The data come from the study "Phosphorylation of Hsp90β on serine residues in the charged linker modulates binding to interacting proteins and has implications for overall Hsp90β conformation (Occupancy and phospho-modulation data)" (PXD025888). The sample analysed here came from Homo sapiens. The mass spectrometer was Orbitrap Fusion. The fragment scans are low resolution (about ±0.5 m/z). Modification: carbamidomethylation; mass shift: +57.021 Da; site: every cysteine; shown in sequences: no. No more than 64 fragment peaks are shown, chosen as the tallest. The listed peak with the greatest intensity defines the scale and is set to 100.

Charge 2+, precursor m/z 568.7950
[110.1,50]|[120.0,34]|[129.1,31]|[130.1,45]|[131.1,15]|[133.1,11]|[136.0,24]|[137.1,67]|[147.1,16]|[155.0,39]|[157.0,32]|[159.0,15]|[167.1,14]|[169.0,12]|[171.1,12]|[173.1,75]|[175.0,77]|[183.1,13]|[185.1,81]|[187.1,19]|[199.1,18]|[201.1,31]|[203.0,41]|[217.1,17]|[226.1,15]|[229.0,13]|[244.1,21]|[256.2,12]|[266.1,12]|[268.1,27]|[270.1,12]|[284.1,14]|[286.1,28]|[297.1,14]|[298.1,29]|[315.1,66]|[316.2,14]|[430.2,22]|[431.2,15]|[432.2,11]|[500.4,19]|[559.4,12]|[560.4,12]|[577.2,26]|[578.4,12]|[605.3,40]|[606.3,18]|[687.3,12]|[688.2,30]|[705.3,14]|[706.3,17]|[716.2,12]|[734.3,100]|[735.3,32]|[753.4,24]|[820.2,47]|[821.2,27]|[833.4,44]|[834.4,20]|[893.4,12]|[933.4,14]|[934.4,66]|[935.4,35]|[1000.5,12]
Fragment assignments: 185.1 = y1 +R[+10.0083]; 284.1 = y2 +V; 431.2 = y3 +F; 605.3 = y5 +SS; 734.3 = y6 +E; 833.4 = y7 +V; 934.4 = y8 +T; 203.0 = b2 +TT; 706.3 = b7; 167.1 = y1-H2O; 266.1 = y2-H2O; 286.1 = b3-H2O; 688.2 = b7-H2O; 175.0 = a2; 120.0 = Imm-F; 606.3 = y5 isotope; 735.3 = y6 isotope; 834.4 = y7 isotope; 935.4 = y8 isotope
Best hit: TTTVESSFVR[+10.0083], 99%
Modifications: a heavy SILAC label on R10 | Calculated mass: 1135.5749 Da | Protein's organism: Homo sapiens | Stretches of unproven order: none